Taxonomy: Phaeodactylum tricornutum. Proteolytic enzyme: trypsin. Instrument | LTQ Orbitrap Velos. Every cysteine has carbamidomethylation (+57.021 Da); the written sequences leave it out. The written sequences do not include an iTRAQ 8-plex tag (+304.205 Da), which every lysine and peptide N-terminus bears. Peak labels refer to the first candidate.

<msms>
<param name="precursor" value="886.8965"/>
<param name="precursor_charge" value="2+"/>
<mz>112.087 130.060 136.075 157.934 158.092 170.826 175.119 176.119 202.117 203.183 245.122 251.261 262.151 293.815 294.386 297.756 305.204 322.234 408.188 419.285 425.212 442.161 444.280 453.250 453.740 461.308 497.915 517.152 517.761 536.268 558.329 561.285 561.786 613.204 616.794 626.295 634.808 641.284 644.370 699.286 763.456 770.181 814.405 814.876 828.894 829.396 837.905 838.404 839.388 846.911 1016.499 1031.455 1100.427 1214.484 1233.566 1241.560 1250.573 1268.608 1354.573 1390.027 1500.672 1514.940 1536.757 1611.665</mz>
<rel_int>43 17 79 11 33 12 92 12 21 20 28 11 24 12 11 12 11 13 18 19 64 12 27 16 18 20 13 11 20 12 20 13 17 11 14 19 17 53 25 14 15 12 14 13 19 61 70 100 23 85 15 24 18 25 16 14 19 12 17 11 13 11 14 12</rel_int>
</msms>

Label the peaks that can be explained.
- y1 +R, 175.119
- y2 +S, 262.151
- y3 +Y, 425.212
- y5 +SE, 641.284
- y8 +FNE, 1031.455
- b1 +R, 461.308
- y1-NH3, 158.092
- y2-NH3, 245.122
- y3-NH3, 408.188
- y10-H3PO4, 1214.484
- b2-NH3, 558.329
- b3-H3PO4, 644.370
- b5-H3PO4 2+, 453.250
- b6-H3PO4 2+, 517.761
- b7-H3PO4 2+, 561.285
- parent-H3PO4 2+, 837.905
- imm. R-NH3, 112.087
- imm. Y, 136.075
- b7-H3PO4 2+ isotope, 561.786
- parent-H3PO4 2+ isotope, 838.404

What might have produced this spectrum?
RNS[Phospho]FNESEYSR, high, 99%

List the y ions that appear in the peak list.
y1, y2, y3, y5 and y8.

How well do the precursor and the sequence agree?
The error is -2.8 ppm relative to the theoretical m/z of 886.8989.